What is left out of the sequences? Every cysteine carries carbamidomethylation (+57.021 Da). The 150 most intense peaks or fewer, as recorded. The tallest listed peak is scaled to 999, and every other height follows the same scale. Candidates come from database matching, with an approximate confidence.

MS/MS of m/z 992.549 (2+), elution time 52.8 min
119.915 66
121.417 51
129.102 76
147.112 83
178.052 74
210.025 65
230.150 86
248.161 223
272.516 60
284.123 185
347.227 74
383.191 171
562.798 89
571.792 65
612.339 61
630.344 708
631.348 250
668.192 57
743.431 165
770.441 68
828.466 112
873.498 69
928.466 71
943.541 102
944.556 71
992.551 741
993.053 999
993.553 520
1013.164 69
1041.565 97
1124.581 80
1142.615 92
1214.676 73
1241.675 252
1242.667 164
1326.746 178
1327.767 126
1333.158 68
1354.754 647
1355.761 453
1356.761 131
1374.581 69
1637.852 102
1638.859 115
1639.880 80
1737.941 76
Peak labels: 147.112 -> y1 +K; 248.161 -> y2 +T; 347.227 -> y3 +V; 630.344 -> y6 +PGE; 743.431 -> y7 +L; 943.541 -> y9 +TV; 928.466 -> b8; 1041.565 -> b9 +I; 1142.615 -> b10 +T; 1241.675 -> b11 +V; 1354.754 -> b12 +L; 1637.852 -> b15 +PGE; 129.102 -> y1-H2O; 230.150 -> y2-H2O; 612.339 -> y6-H2O; 1124.581 -> b10-H2O; 562.798 -> b10-H2O++; 992.551 -> precursor++; 284.123 -> int. PGE; 383.191 -> int. PGEV; 631.348 -> y6 isotope; 993.053 -> precursor++ isotope; 993.553 -> precursor++ 2nd isotope; 1355.761 -> b12 isotope; 1356.761 -> b12 2nd isotope; 1638.859 -> b15 isotope
Matches:
1) TLDDRDIVITVLPGEVTK: 0.90
Mods: none
Chemical formula: C87H150N22O30
Calculated monoisotopic mass: 1983.0888 Da
Observed mass: 1983.083 Da

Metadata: Digestion: trypsin. Instrument: Q Exactive (fragmentation by HCD).